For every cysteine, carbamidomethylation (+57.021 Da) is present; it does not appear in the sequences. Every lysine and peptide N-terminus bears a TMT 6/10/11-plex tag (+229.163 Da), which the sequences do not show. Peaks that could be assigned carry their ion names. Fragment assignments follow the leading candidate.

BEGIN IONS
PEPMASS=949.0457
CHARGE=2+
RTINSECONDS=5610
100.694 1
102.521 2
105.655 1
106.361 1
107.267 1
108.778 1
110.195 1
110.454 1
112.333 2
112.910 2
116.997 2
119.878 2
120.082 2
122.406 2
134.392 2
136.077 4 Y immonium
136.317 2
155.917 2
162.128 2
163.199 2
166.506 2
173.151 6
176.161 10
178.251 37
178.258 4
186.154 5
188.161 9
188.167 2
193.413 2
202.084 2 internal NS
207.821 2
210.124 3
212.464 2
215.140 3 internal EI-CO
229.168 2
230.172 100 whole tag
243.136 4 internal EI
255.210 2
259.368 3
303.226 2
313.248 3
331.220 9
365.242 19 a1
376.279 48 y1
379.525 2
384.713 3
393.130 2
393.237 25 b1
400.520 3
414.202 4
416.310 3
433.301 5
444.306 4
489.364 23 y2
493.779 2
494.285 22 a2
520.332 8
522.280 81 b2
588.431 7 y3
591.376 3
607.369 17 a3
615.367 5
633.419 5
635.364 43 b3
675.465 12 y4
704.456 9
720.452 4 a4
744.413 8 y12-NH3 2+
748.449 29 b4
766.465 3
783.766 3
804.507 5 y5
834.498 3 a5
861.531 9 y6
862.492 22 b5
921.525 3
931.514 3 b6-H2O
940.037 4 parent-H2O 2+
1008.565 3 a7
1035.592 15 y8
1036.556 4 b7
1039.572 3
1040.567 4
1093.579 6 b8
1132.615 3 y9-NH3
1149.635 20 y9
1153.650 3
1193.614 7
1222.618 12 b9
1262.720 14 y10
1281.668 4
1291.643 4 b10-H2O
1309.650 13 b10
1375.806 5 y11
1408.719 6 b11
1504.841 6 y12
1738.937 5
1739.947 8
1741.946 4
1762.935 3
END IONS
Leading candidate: YEILNSSGESVLK, 99%
Mods: only the fixed ones
Formula: C79[13C]8H143N17[15N]2O27
Calculated mass: 1896.0610 Da
Precursor error: +8.4 ppm
Intensity explained: 71%
Bonds covered: 11 of 12
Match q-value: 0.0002
From protein: 1,4-alpha-glucan branching enzyme GlgB (glgB, B8G1G7)
Location: 113-125
Organism: Desulfitobacterium hafniense
Residues whose order the peaks leave open: none

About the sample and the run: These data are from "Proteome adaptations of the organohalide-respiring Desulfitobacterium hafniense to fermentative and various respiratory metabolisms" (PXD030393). The specimen is from Desulfitobacterium hafniense DCB-2. Recorded for this sample: strain: DCB-2; material: cells; extract: OFF-Gel peptide fraction; fraction: 02. Enzyme used for proteolysis: trypsin. These are HCD spectra acquired on Orbitrap Fusion Lumos.